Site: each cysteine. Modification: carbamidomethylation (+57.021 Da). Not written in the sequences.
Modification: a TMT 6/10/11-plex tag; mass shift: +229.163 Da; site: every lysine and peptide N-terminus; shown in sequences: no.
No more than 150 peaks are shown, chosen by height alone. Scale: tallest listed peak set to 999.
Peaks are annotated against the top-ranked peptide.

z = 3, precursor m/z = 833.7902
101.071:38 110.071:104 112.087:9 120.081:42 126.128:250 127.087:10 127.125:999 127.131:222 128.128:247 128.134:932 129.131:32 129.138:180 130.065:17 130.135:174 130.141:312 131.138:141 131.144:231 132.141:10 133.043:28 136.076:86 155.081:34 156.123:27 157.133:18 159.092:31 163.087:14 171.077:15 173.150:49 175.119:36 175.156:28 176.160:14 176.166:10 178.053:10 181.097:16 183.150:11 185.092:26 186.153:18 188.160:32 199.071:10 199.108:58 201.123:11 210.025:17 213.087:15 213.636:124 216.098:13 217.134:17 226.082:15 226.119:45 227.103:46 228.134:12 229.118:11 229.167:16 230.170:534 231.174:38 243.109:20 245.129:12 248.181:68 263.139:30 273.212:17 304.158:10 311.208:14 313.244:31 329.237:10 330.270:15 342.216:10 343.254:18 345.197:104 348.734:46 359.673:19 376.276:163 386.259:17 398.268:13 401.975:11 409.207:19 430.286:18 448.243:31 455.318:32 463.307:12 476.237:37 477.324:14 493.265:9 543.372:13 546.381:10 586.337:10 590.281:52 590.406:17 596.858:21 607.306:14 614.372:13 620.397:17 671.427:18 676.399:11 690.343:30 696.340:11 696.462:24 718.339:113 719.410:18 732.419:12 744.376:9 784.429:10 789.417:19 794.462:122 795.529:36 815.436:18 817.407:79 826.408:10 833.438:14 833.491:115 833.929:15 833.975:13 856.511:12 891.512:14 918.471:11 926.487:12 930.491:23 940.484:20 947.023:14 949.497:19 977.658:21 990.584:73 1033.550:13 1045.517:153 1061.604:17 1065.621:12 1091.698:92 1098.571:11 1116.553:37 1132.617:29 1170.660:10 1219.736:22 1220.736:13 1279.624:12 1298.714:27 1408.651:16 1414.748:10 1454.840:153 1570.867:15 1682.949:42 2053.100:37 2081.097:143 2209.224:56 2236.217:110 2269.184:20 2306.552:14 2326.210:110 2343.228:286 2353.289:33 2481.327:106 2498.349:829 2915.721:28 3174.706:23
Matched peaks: 101.071 Q immonium, 120.081 F immonium, 126.128 reporter ion, 127.125 reporter ion, 127.131 reporter ion, 128.128 reporter ion, 128.134 reporter ion, 129.131 reporter ion, 129.138 reporter ion, 130.135 reporter ion, 130.141 reporter ion, 131.138 reporter ion, 131.144 reporter ion, 132.141 reporter ion+i, 136.076 Y immonium, 230.170 intact tag, 231.174 intact tag+i, 245.129 y2-H2O, 263.139 y2, 345.197 b1, 448.243 a2, 476.237 b2, 590.281 b3, 620.397 y3, 690.343 a4, 718.339 b4, 719.410 y8-NH3²⁺, 789.417 a5, 817.407 b5, 891.512 y11²⁺, 930.491 b6, 940.484 b12²⁺, 947.023 y12-NH3²⁺, 977.658 y4, 1045.517 b7, 1091.698 y5, 1116.553 b8, 1279.624 b9, 1408.651 b10, 1454.840 y8, 1682.949 y10
Candidate: DMNQVLDAYENKKPF
Certainty: firm, 99%
Mods: only the fixed ones
Chemical formula: C104[13C]12H182N23[15N]3O32S
Precursor mass error: +1.6 ppm
Intensity explained: 57%
Bond coverage: 13 of 14
Observed mass: 2498.349 Da
Specificity: one end was not made by the enzyme

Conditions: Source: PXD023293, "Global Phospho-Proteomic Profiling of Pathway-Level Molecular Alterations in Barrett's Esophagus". Material from Homo sapiens was analysed. Digestion: trypsin. Instrument used: Q Exactive HF-X. Peaks come from MaxQuant's processed lists, in which most multiply charged fragments are given as 1+.